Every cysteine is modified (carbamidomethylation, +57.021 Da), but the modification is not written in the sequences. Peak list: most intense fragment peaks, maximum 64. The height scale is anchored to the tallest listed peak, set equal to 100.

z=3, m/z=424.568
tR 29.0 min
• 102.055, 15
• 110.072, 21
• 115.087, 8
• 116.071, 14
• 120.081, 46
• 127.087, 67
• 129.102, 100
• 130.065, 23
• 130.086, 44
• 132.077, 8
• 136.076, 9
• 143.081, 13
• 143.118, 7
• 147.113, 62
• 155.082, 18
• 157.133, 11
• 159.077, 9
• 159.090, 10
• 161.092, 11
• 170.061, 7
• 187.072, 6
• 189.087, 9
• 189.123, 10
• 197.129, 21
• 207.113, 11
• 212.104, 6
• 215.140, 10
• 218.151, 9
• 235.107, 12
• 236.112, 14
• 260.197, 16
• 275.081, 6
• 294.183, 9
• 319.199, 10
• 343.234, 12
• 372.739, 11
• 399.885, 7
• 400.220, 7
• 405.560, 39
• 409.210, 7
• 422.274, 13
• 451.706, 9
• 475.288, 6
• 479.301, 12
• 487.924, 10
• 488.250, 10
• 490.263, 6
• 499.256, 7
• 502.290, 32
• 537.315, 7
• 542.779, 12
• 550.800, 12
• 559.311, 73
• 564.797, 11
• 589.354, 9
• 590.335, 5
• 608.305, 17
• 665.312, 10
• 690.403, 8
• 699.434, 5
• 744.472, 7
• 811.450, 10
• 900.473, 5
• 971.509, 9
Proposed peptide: GPNCVIRGVTAK
Assignment confidence: 99%
Molecular formula: C53H94N18O16S; Calculated monoisotopic mass: 1270.6816 Da; Share of listed intensity explained: 48%; From protein: Structural maintenance of chromosomes flexible hinge domain-containing protein 1 (SMCHD1, A6NHR9); Residues: 880-891; Protein's organism: Homo sapiens; Neutral mass: 1270.682 Da
Peaks accounted for:
• 102.055, 15 unassigned
• 110.072, 21 unassigned
• 115.087, 8 unassigned
• 116.071, 14 unassigned
• 120.081, 46 unassigned
• 127.087, 67 a2
• 129.102, 100 y1-H2O
• 130.065, 23 unassigned
• 130.086, 44 y1-NH3
• 132.077, 8 unassigned
• 136.076, 9 unassigned
• 143.081, 13 unassigned
• 143.118, 7 unassigned
• 147.113, 62 y1
• 155.082, 18 b2
• 157.133, 11 unassigned
• 159.077, 9 unassigned
• 159.090, 10 unassigned
• 161.092, 11 unassigned
• 170.061, 7 unassigned
• 187.072, 6 unassigned
• 189.087, 9 unassigned
• 189.123, 10 unassigned
• 197.129, 21 unassigned
• 207.113, 11 unassigned
• 212.104, 6 unassigned
• 215.140, 10 unassigned
• 218.151, 9 y2
• 235.107, 12 unassigned
• 236.112, 14 unassigned
• 260.197, 16 unassigned
• 275.081, 6 unassigned
• 294.183, 9 unassigned
• 319.199, 10 y3
• 343.234, 12 unassigned
• 372.739, 11 y7++
• 399.885, 7 unassigned
• 400.220, 7 unassigned
• 405.560, 39 y11+++
• 409.210, 7 unassigned
• 422.274, 13 y8++
• 451.706, 9 unassigned
• 475.288, 6 y5
• 479.301, 12 unassigned
• 487.924, 10 unassigned
• 488.250, 10 unassigned
• 490.263, 6 unassigned
• 499.256, 7 unassigned
• 502.290, 32 y9++
• 537.315, 7 unassigned
• 542.779, 12 unassigned
• 550.800, 12 y10-NH3++
• 559.311, 73 y10++
• 564.797, 11 unassigned
• 589.354, 9 unassigned
• 590.335, 5 unassigned
• 608.305, 17 unassigned
• 665.312, 10 unassigned
• 690.403, 8 unassigned
• 699.434, 5 unassigned
• 744.472, 7 y7
• 811.450, 10 unassigned
• 900.473, 5 unassigned
• 971.509, 9 unassigned

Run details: Biological source: Homo sapiens. Proteolysis: trypsin. The method of fragmentation was HCD.